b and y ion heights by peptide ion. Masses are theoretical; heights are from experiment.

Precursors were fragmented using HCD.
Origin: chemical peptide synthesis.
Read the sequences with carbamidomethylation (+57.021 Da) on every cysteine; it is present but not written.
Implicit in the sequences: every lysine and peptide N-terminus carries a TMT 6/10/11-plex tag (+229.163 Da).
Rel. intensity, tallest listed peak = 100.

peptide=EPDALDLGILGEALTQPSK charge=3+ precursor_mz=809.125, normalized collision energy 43
{359.213, 22} b1+
{376.276, 26} y1+
{456.266, 3} b2+
{463.308, 16} y2+
{560.361, 100} y3+
{571.292, 24} b3+
{642.330, 26} b4+
{688.419, 7} y4+
{755.414, 14} b5+
{789.467, 13} y5+
{870.441, 72} b6+
{902.551, 6} y6+
{973.588, 2} y7+
{983.525, 9} b7+
{1040.546, 69} b8+
{1153.630, 17} b9+
{1159.652, 3} y9+

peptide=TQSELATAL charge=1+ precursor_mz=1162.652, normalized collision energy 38
{331.218, 26} b1+
{459.276, 27} b2+
{546.308, 28} b3+
{675.351, 100} b4+
{788.435, 46} b5+
{859.472, 31} b6+
{960.520, 12} b7+
{1031.557, 2} b8+

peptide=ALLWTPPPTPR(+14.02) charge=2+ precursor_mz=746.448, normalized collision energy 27
{189.135, 10} y1+
{286.187, 6} y2+
{301.207, 36} b1+
{339.700, 2} y6++
{414.291, 46} b2+
{484.288, 3} y4+
{527.375, 66} b3+
{581.341, 9} y5+
{678.393, 100} y6+
{713.455, 44} b4+
{779.441, 41} y7+
{814.502, 77} b5+
{911.555, 2} b6+
{965.520, 36} y8+
{1078.604, 14} y9+
{1191.688, 9} y10+
{1206.708, 4} b9+

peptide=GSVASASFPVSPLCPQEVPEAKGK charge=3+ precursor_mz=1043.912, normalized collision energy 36
{287.192, 2} b1+
{374.224, 8} b2+
{376.276, 7} y1+
{395.781, 1} y3++
{431.300, 5} y4++
{433.297, 11} y2+
{473.292, 13} b3+
{544.329, 46} b4+
{593.882, 7} y7++
{631.361, 19} b5+
{658.403, 3} y8++
{702.398, 25} b6+
{722.432, 2} y9++
{770.959, 23} y10++
{789.430, 53} b7+
{790.555, 6} y3+
{850.974, 7} y11++
{861.592, 12} y4+
{907.516, 2} y12++
{936.499, 72} b8+
{956.042, 6} y13++
{990.635, 3} y5+
{999.558, 2} y14++
{1033.552, 6} b9+
{1087.688, 100} y6+
{1097.619, 2} y16++
{1132.620, 25} b10+
{1186.756, 15} y7+
{1219.652, 26} b11+
{1315.799, 8} y8+
{1429.789, 4} b13+
{1443.857, 2} y9+
{1540.910, 24} y10+
{1589.819, 4} b14+
{1700.941, 2} y11+
{1911.077, 1} y13+

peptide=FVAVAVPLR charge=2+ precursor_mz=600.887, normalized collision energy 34
{175.119, 86} y1+
{288.203, 2} y2+
{377.239, 70} b1+
{385.256, 29} y3+
{476.307, 41} b2+
{484.324, 9} y4+
{547.344, 41} b3+
{555.361, 22} y5+
{646.413, 49} b4+
{654.430, 18} y6+
{717.450, 100} b5+
{725.467, 47} y7+
{816.518, 97} b6+
{824.535, 56} y8+
{1026.655, 12} b8+